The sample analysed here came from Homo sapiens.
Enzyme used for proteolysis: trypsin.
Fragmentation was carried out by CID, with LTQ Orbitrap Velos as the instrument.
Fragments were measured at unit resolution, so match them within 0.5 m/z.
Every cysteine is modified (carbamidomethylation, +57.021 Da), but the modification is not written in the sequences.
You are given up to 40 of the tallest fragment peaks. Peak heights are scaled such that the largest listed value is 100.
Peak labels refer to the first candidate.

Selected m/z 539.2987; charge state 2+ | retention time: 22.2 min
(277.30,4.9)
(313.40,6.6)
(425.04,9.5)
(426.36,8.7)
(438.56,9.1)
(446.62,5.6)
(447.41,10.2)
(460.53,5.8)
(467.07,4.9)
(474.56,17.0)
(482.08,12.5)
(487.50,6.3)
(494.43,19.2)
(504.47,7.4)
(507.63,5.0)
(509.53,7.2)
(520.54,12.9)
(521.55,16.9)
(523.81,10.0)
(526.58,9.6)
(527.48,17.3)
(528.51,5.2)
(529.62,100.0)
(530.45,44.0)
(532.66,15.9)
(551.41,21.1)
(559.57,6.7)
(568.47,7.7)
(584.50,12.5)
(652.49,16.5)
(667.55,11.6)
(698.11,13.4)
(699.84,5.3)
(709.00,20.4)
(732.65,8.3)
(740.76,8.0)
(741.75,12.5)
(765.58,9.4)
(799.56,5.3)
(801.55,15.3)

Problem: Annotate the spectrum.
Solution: y4 = 494.43; y5 = 551.41; y6 = 652.49; y7 = 765.58; y8^2 = 447.41; b3 = 313.40; b4 = 426.36; b5 = 527.48; b6 = 584.50; b5-H2O = 509.53; b5+i = 528.51

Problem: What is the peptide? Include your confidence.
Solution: IAQITGPPDR[Label:13C(6)15N(4)]
Confidence: 99%

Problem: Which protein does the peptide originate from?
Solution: Far upstream element-binding protein 1 (FUBP1, Q96AE4), residues 322 to 331.

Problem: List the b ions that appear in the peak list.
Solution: b3, b4, b5 and b6.

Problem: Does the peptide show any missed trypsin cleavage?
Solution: None were missed.